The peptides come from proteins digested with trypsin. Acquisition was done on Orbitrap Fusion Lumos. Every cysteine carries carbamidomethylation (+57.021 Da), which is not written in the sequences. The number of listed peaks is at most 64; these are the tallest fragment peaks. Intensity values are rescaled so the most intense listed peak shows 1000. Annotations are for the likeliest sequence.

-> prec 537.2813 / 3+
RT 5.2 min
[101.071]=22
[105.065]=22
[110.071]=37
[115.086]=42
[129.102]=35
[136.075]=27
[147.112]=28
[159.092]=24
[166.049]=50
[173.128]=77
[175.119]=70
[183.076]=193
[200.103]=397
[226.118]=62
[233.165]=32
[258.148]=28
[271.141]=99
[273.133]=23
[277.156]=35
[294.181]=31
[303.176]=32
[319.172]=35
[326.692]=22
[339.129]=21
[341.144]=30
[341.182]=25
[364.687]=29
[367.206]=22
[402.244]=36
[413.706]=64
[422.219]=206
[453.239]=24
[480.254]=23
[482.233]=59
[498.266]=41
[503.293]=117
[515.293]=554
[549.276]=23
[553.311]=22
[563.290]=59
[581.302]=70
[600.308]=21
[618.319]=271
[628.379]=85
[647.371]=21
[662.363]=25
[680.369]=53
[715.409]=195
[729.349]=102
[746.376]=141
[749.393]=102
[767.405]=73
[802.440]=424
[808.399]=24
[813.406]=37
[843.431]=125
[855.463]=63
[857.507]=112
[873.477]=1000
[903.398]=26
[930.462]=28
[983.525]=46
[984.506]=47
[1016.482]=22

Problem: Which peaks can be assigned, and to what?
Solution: 175.12 is y1, 303.18 is y2, 402.24 is y3, 503.29 is y4, 618.32 is y5, 746.38 is y6, 843.43 is y7, 422.22 is y7²⁺, 930.46 is y8, 258.15 is b3, 482.23 is b5, 581.30 is b6, 680.37 is b7, 767.41 is b8, 600.31 is y5-H2O, 729.35 is y6-NH3, 364.69 is y6-H2O²⁺, 413.71 is y7-NH3²⁺, 563.29 is b6-H2O, 662.36 is b7-H2O, 749.39 is b8-H2O, 173.13 is a2, 553.31 is a6, 341.14 is int. PQD, 101.07 is immonium Q, 110.07 is immonium H

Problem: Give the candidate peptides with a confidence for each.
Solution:
1. TVGHSVVSPQDTVQR | 0.99

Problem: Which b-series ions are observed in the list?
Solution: b3, b5, b6, b7 and b8.